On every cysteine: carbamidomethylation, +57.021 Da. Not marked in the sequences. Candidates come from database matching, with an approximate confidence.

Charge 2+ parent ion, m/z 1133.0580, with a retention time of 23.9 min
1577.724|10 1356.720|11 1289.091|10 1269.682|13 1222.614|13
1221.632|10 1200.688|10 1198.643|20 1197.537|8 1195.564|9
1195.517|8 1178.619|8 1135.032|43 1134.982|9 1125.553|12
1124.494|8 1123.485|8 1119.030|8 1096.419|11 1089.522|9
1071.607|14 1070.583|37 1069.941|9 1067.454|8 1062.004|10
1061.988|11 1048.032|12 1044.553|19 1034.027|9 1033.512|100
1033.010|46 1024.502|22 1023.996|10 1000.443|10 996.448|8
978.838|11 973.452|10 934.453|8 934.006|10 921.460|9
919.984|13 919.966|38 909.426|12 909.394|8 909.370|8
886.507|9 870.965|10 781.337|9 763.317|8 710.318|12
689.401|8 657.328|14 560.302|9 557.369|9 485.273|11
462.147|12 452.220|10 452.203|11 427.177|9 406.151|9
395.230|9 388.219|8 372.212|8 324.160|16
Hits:
* AEPEPQEGASAGAPSPTLELASR | 0.90
Formula: C95H153N27O37
Calculated mass: 2264.0921 Da
Precursor error: +4.1 ppm
Intensity explained: 42%
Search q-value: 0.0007
Protein match: BTB/POZ domain-containing protein KCTD12 (Kctd12, Q6WVG3)
Location: 164-186
Organism: Mus musculus
Order taken from the database: A1-E2, P3-E4, P5-E7, G8-A9, P14-S15, P16-T17, L18-R23
Identified fragments:
1033.512,y21(2+) M+1
1033.010,y21(2+)
919.966,y19(2+)
1070.583,y10
1024.502,y21-NH3(2+)
1198.643,y12
1269.682,y13
1356.720,y14
1577.724,b17
1023.996,y21-H2O(2+)
427.177,b4
781.337,b7
886.507,y8
909.394,b9
1124.494,b12
1195.517,b13
1067.454,b11
763.317,b7-H2O

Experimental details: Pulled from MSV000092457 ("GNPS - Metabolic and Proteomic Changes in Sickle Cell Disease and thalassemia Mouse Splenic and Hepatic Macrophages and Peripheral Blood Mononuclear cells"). Organism: Mus musculus. Sample conditions: material: spleen macrophages; health: beta-thalassemia; genotype: Hbbth3/+ (heterozygous beta1/beta2 globin deletion). Cleavage enzyme: trypsin. The mass spectrometer was timsTOF Pro 2.